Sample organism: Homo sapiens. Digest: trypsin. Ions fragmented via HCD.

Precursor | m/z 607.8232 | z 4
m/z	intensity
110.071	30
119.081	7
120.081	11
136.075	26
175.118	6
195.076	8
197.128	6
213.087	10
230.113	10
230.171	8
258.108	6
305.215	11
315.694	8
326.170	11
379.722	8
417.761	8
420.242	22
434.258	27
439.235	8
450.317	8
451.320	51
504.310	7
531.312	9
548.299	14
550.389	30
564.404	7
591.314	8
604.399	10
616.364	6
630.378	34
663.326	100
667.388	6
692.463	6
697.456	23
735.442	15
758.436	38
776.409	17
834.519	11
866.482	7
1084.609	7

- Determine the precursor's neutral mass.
  Using (m/z − 1.00728) × 4, the mass is 2427.264 Da.

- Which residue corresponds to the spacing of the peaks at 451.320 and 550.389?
  Peak-to-peak difference 99.069; matches valine (V), residue mass 99.068.

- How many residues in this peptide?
  It contains 15 residues.

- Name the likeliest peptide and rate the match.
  {"[+304.2071]-DQDLTQEIAM[+15.9949]EHFVK[+304.2071]": 0.99}

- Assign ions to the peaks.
  - 110.071: immonium H
- 120.081: immonium F
- 230.113: internal TQ
- 258.108: internal QE
- 305.215: intact tag
- 417.761: y4²⁺
- 420.242: b1
- 451.320: y1
- 548.299: b2
- 550.389: y2
- 591.314: y7²⁺
- 663.326: b3
- 697.456: y3
- 776.409: b4
- 834.519: y4

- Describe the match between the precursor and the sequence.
  Against the calculated m/z of 607.8223, the error is +1.5 ppm.

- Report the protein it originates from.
  A-kinase anchor protein 8-like (AKAP8L, Q9ULX6), residues 463 to 477.